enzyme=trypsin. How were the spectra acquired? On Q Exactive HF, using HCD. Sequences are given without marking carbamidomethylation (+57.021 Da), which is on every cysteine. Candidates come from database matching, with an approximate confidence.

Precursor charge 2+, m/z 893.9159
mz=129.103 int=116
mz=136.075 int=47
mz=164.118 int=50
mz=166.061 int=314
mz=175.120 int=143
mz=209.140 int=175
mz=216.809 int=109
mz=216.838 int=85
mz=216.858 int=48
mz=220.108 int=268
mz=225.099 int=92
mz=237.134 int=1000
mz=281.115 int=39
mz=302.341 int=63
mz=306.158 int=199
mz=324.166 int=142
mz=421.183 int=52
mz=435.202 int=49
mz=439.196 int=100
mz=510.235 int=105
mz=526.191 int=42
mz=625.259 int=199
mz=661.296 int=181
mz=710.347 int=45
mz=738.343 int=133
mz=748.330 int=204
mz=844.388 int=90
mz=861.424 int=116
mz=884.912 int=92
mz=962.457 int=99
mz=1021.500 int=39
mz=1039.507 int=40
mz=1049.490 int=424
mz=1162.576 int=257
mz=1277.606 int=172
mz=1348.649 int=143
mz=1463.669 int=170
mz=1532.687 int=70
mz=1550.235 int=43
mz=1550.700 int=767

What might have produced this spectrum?
VHSDADISTLSPEEMR
Confidence: confident, 99%

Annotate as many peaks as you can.
y1+ at 175.120, a2+ at 209.140, internal HS at 225.099, b2+ at 237.134, y2+ at 306.158, b3+ at 324.166, b4-H2O+ at 421.183, y3+ at 435.202, b4+ at 439.196, b5+ at 510.235, b6+ at 625.259, y5+ at 661.296, a7+ at 710.347, b7+ at 738.343, y6+ at 748.330, y15++ at 844.388, y7+ at 861.424, precursor-H2O++ at 884.912, y8+ at 962.457, b10-H2O+ at 1021.500, b10+ at 1039.507, y9+ at 1049.490, y10+ at 1162.576, y11+ at 1277.606, y12+ at 1348.649, y13+ at 1463.669, y14-H2O+ at 1532.687, y14+ at 1550.700